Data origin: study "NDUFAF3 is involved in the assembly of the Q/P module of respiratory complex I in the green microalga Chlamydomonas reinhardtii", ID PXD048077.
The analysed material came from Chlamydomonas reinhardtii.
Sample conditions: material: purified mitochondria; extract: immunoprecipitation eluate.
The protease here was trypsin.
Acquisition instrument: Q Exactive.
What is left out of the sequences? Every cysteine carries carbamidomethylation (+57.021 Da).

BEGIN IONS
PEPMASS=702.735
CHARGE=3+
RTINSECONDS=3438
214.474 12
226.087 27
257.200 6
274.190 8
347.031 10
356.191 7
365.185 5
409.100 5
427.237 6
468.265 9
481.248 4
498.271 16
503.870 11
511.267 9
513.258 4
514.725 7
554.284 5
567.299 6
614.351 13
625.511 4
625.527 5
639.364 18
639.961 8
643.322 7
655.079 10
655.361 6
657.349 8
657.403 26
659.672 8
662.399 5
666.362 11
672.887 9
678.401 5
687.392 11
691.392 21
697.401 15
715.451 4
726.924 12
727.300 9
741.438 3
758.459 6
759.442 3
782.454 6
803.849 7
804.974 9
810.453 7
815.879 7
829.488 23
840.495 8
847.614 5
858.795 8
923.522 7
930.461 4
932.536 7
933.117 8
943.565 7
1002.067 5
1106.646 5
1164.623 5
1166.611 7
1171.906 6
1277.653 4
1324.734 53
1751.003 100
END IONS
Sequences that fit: {"NQLAAGVKPPGMIATGINVVR": "99%"}
Modified residues: none
Chemical formula: C92H160N28O26S
Theoretical neutral mass: 2105.1779 Da
Share of listed intensity explained: 53%
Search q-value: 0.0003
Protein match: Mitochondrial substrate carrier protein (CHLRE_15g641200v5, A8JHJ5)
Taxon: Chlamydomonas reinhardtii
Observed mass: 2105.183 Da
Fragment annotation:
m/z 274.190: y2
m/z 356.191: b3
m/z 427.237: b4
m/z 481.248: b5-NH3
m/z 498.271: b5
m/z 567.299: int. PPGMIA
m/z 614.351: y12^2
m/z 639.364: b13^2
m/z 657.403: y6
m/z 666.362: b14-NH3^2
m/z 726.924: y14^2
m/z 741.438: y7-NH3
m/z 758.459: y7
m/z 782.454: b8
m/z 804.974: y16^2
m/z 810.453: b17^2
m/z 829.488: y8
m/z 840.495: y17^2
m/z 923.522: y19-H2O^2
m/z 932.536: y19^2
m/z 1164.623: b12
m/z 1324.734: y13
m/z 1751.003: y18